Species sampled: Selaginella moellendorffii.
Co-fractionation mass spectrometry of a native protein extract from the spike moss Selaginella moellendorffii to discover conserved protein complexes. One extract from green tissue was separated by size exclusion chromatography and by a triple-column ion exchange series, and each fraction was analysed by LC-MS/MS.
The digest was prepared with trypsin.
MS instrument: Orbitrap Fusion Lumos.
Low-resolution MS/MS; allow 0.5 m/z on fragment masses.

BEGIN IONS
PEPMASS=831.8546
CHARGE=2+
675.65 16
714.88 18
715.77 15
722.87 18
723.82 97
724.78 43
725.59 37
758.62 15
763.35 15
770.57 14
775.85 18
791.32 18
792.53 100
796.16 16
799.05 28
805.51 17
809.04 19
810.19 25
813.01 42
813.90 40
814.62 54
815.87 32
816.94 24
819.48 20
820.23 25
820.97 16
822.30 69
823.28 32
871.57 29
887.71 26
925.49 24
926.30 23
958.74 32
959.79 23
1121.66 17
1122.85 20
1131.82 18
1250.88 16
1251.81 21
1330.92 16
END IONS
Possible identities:
1. SFAFDSDTPGAGM(ox)SEK - 60%
Observed mass: 1661.695 Da
Marked peaks: 714.88 [y14^2]; 792.53 [y8]